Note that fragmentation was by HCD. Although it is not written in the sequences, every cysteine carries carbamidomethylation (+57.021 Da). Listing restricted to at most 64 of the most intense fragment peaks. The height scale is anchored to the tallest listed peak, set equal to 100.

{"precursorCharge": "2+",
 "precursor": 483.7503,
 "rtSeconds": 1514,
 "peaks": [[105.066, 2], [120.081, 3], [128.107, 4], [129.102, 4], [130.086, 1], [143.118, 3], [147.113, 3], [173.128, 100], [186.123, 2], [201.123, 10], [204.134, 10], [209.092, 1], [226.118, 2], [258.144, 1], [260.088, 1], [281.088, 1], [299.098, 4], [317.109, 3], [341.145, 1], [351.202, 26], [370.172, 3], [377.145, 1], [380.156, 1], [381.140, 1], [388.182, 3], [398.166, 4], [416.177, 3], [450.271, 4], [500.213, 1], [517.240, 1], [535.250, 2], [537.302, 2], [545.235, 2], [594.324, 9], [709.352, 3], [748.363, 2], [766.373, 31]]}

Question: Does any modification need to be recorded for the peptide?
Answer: Yes, modified as follows: deamidation on N4.

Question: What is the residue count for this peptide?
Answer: It contains 10 residues.

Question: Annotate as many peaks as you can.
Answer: 120.08 = imm. F | 129.10 = y1-18 | 130.09 = y1-17 | 147.11 = y1 | 173.13 = a2 | 186.12 = y2-18 | 201.12 = b2 | 204.13 = y2 | 258.14 = b3 | 260.09 = int(N[Deamidated]GS) | 317.11 = int(GN[Deamidated]GS) | 351.20 = y3 | 450.27 = y4 | 537.30 = y5 | 594.32 = y6 | 709.35 = y7 | 748.36 = y8-18 | 766.37 = y8

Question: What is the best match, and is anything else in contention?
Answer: SIGN[Deamidated]GSVFGK (prob. 0.99)

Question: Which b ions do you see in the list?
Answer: b2 and b3.

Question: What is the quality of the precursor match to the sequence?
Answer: The calculated m/z is 483.7482, so the error is +4.4 ppm.

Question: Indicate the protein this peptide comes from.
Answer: Malate dehydrogenase, cytoplasmic (MDH1, P40925), residues 23 to 32.